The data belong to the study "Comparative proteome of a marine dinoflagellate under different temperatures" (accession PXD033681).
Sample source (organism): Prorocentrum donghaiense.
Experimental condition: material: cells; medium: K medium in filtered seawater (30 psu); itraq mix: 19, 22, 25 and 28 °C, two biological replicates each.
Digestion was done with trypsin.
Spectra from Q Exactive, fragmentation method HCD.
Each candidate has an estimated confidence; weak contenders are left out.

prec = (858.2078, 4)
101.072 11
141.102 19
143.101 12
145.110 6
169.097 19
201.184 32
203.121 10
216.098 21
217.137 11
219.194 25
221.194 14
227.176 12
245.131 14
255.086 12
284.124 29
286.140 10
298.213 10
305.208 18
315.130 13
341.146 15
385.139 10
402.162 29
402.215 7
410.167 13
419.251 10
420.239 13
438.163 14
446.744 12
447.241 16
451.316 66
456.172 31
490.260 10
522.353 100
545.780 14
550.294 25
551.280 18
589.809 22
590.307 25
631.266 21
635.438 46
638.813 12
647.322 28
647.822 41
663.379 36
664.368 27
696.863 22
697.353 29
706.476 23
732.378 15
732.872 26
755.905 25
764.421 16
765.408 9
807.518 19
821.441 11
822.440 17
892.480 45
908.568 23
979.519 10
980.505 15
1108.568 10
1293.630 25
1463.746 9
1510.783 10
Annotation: 101.072 = immonium Q, 216.098 = int. GAS, 284.124 = int. PAD, 286.140 = int. ADV, 298.213 = int. ALI, 315.130 = int. QAD, 341.146 = int. PADG, 402.162 = int. SQAD, 419.251 = b(1), 451.316 = y(1), 456.172 = int. PADGN[+0.9840], 522.353 = y(2), 550.294 = b(2), 635.438 = y(3), 663.379 = b(3), 706.476 = y(4), 755.905 = y(12)++, 764.421 = b(4), 807.518 = y(5), 821.441 = b(5), 892.480 = b(6), 908.568 = y(6), 979.519 = b(7), 1293.630 = b(10), 1463.746 = b(12), 1510.783 = y(12)
Likeliest peptide: [+304.2054]-NMITGASQADVALIMVPADGN[+0.9840]FTTAIAK[+304.2054]
Match confidence: high
Formula: C136[13C]14H249N37[15N]2O47S2
Theoretical neutral mass: 3428.8145 Da
Cleavages seen: 16 of 27
Neutral mass: 3428.802 Da